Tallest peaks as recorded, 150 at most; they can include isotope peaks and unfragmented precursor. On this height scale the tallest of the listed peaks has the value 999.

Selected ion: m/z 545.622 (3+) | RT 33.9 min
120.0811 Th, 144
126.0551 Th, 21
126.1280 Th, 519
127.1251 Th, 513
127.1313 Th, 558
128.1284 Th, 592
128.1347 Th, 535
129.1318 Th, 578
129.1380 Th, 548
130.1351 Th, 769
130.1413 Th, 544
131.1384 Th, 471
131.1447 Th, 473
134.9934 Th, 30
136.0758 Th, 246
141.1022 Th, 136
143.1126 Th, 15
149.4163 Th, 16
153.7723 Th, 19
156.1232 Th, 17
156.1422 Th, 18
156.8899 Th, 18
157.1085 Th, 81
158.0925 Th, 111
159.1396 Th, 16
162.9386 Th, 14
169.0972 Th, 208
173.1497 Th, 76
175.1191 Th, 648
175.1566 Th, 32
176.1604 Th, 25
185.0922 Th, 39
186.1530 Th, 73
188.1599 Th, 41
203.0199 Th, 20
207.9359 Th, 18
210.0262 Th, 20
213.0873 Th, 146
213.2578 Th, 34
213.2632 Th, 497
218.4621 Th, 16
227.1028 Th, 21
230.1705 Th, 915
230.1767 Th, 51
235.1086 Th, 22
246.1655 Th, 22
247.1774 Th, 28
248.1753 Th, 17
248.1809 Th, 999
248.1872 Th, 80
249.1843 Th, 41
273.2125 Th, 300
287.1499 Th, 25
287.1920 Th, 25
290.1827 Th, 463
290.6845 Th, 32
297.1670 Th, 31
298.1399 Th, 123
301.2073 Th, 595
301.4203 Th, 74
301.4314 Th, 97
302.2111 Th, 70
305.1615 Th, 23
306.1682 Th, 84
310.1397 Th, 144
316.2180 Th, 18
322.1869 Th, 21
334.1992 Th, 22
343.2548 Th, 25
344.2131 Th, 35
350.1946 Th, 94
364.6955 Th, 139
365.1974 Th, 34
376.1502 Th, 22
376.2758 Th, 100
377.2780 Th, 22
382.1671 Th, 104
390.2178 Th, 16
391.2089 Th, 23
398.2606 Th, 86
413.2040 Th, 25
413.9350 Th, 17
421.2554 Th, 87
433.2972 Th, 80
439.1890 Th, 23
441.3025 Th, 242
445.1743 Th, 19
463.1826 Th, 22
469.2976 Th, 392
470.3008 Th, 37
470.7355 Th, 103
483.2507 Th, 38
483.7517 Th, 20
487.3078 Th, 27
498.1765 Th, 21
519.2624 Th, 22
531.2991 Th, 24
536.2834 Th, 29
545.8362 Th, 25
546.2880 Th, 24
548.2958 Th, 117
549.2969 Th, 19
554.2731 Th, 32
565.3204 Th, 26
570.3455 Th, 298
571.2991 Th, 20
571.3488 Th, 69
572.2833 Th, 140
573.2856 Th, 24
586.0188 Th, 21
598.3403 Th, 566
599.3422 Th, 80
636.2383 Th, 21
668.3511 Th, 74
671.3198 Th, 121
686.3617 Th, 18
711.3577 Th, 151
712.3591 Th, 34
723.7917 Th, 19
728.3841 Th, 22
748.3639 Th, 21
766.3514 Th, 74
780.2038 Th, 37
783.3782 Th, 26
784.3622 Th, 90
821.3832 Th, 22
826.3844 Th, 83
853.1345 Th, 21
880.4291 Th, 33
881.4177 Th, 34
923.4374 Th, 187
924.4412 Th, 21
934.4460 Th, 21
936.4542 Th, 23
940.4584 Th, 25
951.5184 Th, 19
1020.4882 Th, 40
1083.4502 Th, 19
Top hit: (tmt)-APAEPPDYSFRR - 99%
Modified residues: a TMT 6/10/11-plex tag on the N-terminus
Molecular formula: C71[13C]4H112N19[15N]O21
Share of listed intensity explained: 70%
Bonds covered: 8 of 11
Measured neutral mass: 1633.844 Da
Order not fixed by the main ion series: P6-D7, S9-R11
What each peak is:
120.0811	F immonium
126.1280	reporter
127.1251	reporter
127.1313	reporter
128.1284	reporter
128.1347	reporter
129.1318	reporter
129.1380	reporter
130.1351	reporter
130.1413	reporter
131.1384	reporter
131.1447	reporter
136.0758	Y immonium
157.1085	y1-H2O+
158.0925	y1-NH3+
175.1191	y1+
230.1705	whole tag
273.2125	a1+
298.1399	internal PAE
301.2073	b1+
302.2111	b1+ M+1
310.1397	internal PPD
364.6955	y5++
365.1974	y5++ M+1
376.1502	internal PDY
391.2089	internal SFR
398.2606	b2+
413.2040	y6-H2O++
441.3025	a3+
463.1826	internal PDYS
469.2976	b3+
470.3008	b3+ M+1
470.7355	y7++
519.2624	y8++
548.2958	y4-NH3+
549.2969	y4-NH3+ M+1
554.2731	internal YSFR
565.3204	y4+
570.3455	a4+
571.3488	a4+ M+1
598.3403	b4+
599.3422	b4+ M+1
711.3577	y5-NH3+
712.3591	y5-NH3+ M+1
728.3841	y5+
766.3514	internal PDYSFR
826.3844	y6-NH3+
923.4374	y7-NH3+
924.4412	y7-NH3+ M+1
940.4584	y7+
1020.4882	y8-NH3+
Apparently also in the isolation window: (tmt)-NPDDVFR (2+), giving y2+ 322.1869, y3+ 421.2554, y4+ 536.2834, b4+ 671.3198, y6+ 748.3639

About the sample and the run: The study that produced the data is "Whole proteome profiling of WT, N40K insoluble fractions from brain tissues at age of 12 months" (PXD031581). The sample was taken from Mus musculus. Conditions of this sample: run type: fraction series; material: hippocampus; time: 12 months of age; extract: RIPA-insoluble fraction (8 M urea, 2% SDS); tmt mix: wild type and N40K transgenic; fraction: 34. Digested with trypsin. Data were collected with HCD fragmentation on Q Exactive HF.